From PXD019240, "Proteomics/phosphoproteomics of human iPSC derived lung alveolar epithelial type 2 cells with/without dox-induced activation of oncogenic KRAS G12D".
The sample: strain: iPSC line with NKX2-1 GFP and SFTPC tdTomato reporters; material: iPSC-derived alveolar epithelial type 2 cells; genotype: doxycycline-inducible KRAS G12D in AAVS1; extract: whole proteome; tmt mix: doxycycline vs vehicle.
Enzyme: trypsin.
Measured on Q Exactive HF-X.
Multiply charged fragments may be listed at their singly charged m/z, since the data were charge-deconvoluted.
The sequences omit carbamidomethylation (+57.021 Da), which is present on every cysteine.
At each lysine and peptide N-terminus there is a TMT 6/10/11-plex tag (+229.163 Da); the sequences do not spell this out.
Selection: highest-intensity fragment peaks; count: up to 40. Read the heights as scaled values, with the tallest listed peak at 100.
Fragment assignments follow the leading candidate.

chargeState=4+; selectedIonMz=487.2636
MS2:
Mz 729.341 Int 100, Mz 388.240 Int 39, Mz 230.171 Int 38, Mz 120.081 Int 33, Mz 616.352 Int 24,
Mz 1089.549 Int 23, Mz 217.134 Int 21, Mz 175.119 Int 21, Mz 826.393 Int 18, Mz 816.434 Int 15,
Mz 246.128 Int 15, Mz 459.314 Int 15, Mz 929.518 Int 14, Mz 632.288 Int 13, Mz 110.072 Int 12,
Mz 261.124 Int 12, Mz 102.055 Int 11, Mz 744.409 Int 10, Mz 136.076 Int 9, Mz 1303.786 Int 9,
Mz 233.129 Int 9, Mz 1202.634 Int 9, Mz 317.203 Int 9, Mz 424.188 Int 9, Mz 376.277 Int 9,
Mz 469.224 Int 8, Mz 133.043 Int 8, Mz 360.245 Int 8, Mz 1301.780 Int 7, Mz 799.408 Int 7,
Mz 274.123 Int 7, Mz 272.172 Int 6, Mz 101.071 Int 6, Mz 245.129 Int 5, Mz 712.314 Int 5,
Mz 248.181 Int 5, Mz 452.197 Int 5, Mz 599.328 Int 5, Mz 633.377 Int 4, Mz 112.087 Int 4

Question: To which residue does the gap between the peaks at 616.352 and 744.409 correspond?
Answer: The gap equals 128.057 and corresponds to glutamine (Q), which has a residue mass of 128.059.

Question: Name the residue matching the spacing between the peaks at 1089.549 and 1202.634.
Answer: It works out to 113.085, which fits leucine or isoleucine (L/I) (residue mass 113.084).

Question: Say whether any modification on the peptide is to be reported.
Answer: No modification to report.

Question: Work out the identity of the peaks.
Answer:
- 175.119: y1 +R
- 272.172: y2 +P
- 816.434: y7
- 929.518: y8 +L
- 1089.549: y9 +C
- 1202.634: y10 +L
- 317.203: b1 +S
- 388.240: b2 +A
- 616.352: b4 +VE
- 744.409: b5 +Q
- 599.328: y5-17
- 799.408: y7-17
- 360.245: a2
- 459.314: a3
- 101.071: Imm-Q
- 102.055: Imm-E
- 112.087: Imm-R-17
- 133.043: Imm-C(cam)
- 230.171: tag ion

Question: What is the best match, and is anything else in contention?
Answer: SAVEQLCLAESTRPR (prob. 0.99)

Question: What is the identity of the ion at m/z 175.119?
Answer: For m/z 175.119, the assignment is y1: the last residue (R), charge 1+.

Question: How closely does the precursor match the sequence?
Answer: The calculated value is m/z 487.2636, and the resulting error is -0.1 ppm.

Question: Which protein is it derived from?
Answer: Pleckstrin homology domain-containing family A member 5 (PLEKHA5, Q9HAU0), residues 885 to 899.

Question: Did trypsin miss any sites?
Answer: No, none.